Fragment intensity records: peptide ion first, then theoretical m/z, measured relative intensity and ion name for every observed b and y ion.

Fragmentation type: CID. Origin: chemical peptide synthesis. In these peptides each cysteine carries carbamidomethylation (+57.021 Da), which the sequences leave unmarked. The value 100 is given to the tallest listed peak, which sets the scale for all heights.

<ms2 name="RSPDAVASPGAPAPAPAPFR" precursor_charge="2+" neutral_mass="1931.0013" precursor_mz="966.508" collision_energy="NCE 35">
<mass_to_charge>322.187 419.240 456.220 469.738 497.777 526.288 527.257 553.783 587.330 589.302 618.330 626.326 658.367 673.347 697.363 703.383 721.873 738.902 755.420 757.392 784.395 796.415 805.918 826.457 881.448 888.457 923.510 938.469 994.547 1009.506 1051.568 1106.559 1148.621 1177.596 1235.653 1306.690 1345.686 1405.759 1476.796 1513.776 1688.875 1757.897 1775.907</mass_to_charge>
<ab>6 2 68 2 2 1 8 2 6 15 2 19 1 1 8 4 2 10 9 3 16 4 2 2 5 7 26 39 3 12 5 1 24 14 9 11 15 9 100 7 11 4 5</ab>
<assignment>"y2" "y3" "b4" "b10 2+" "y10 2+" "y11 2+" "b5" "b12 2+" "y5" "b13 2+" "y13 2+" "b6" "y6" "b15 2+" "b7" "y15 2+" "b16 2+" "y16 2+" "y7" "b17 2+" "b8" "y17 2+" "b18 2+" "y8" "b9" "y19 2+" "y9" "b10" "y10" "b11" "y11" "b12" "y12" "b13" "y13" "y14" "b15" "y15" "y16" "b17" "y18" "b19" "y19"</assignment>
</ms2>

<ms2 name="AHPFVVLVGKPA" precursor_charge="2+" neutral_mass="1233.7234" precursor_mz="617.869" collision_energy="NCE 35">
<mass_to_charge>187.108 209.103 315.203 372.224 432.261 453.224 460.771 465.295 471.293 513.821 524.819 552.293 573.345 582.350 584.377 651.361 683.445 764.445 782.513 863.514 920.535 929.582 1026.635 1048.630</mass_to_charge>
<ab>13 25 3 6 2 2 2 2 7 7 7 8 25 15 6 4 6 9 3 24 11 2 100 46</ab>
<assignment>"y2" "b2" "y3" "y4" "b8 2+" "b4" "b9 2+" "y9 2+" "y5" "y10 2+" "b10 2+" "b5" "b11 2+" "y11 2+" "y6" "b6" "y7" "b7" "y8" "b8" "b9" "y9" "y10" "b10"</assignment>
</ms2>

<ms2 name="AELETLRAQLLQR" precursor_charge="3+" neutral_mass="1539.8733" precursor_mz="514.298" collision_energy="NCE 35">
<mass_to_charge>201.087 314.171 407.227 416.262 443.214 499.317 529.346 549.841 563.317 614.362 657.345 670.904 728.441 735.425</mass_to_charge>
<ab>10 3 2 3 10 8 2 21 2 17 2 100 2 2</ab>
<assignment>"b2" "b3" "b7 2+" "y3" "b4" "y8 2+" "y4" "y9 2+" "b10 2+" "y10 2+" "b6" "y11 2+" "y6" "y12 2+"</assignment>
</ms2>

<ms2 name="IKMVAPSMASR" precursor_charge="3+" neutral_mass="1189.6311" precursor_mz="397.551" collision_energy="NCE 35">
<mass_to_charge>232.618 242.186 262.151 272.170 320.696 324.660 333.188 360.179 364.212 373.227 429.732 464.229 465.251 472.295 475.233 539.281 543.332 551.261 648.313 727.417</mass_to_charge>
<ab>7 19 15 7 15 100 48 41 22 4 22 22 15 52 22 37 67 19 11 7</ab>
<assignment>"y4 2+" "b2" "y2" "b5 2+" "b6 2+" "y6 2+" "y3" "y7 2+" "b7 2+" "b3" "b8 2+" "y4" "b9 2+" "b4" "y9 2+" "y10 2+" "b5" "y5" "y6" "b7"</assignment>
</ms2>